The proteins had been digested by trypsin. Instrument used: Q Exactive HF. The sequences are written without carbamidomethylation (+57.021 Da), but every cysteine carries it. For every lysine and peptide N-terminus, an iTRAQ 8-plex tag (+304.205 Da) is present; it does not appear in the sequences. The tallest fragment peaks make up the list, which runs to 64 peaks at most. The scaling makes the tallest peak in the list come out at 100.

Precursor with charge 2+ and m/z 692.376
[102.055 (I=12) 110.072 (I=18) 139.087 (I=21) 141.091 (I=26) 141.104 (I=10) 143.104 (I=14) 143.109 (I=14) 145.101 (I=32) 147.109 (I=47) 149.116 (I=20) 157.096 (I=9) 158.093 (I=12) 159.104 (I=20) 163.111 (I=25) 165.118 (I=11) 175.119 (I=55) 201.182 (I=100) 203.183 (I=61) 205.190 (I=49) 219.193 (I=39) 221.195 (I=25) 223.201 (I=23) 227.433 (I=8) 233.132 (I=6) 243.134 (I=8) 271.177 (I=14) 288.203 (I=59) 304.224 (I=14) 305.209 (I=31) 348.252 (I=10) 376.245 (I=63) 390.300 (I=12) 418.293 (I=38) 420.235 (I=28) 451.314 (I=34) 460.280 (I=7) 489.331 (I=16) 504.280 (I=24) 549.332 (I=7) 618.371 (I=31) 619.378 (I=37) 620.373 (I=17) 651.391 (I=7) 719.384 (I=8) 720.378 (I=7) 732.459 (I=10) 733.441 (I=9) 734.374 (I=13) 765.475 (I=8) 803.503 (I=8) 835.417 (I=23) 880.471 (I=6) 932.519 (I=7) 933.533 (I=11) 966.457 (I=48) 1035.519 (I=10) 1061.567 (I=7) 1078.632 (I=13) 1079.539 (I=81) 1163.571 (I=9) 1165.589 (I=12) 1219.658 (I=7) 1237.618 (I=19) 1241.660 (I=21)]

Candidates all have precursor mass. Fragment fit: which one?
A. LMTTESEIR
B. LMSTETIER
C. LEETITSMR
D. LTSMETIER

LMTTESEIR, choice A. Compare the matched b and y ions: 9 for A, 5 for B, 3 for C and 3 for D.

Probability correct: 99%
Peaks accounted for:
  288.203 y2
  175.119 y1
  966.457 y8
  418.293 b1
  504.280 y4
  835.417 y7
  271.177 y2-NH3
  734.374 y6
  102.055 Imm-E
  158.093 y1-NH3
  390.300 a1
  549.332 b2
  880.471 b5